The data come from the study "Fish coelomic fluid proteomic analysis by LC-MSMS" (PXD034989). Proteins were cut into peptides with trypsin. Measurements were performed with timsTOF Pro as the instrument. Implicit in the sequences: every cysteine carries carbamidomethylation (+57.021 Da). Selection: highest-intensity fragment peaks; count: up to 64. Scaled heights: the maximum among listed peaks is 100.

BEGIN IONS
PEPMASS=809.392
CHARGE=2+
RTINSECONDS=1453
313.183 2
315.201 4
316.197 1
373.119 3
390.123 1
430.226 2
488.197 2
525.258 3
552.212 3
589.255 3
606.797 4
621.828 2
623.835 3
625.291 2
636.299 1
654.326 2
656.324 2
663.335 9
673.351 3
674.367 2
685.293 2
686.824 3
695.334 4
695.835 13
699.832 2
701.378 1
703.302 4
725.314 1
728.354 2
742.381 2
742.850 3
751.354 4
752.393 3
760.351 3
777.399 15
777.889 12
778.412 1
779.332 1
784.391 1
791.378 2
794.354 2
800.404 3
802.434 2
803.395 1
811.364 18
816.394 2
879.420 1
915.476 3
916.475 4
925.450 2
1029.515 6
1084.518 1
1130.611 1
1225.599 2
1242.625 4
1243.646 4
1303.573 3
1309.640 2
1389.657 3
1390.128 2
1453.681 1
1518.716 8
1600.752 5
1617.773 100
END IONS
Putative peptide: VEM[Oxidation]GGVNLEKDDPAK (prob. 0.99)
Modifications: oxidation on M3; Theoretical neutral mass: 1616.7716 Da; Intensity explained: 57%
Assignments: y(3) at 315.201, y(4) at 430.226, y(6) at 673.351, y(8) at 915.476, y(9) at 1029.515, y(12) at 1242.625, y(12)++ at 621.828, y(13) at 1389.657, y(13)++ at 695.334, y(14) at 1518.716, b(6) at 589.255, b(7) at 703.302, b(8) at 816.394, b(12) at 1303.573, y(6)-NH3 at 656.324, y(7)-H2O at 784.391, y(12)-NH3 at 1225.599, y(13)-CH4SO++ at 663.335, y(13)-NH3++ at 686.824, y(14)-NH3++ at 751.354, b(7)-H2O at 685.293, b(8)-CH4SO at 752.393, b(14)-H2O at 1453.681, parent at 1617.773, internal EKDD at 488.197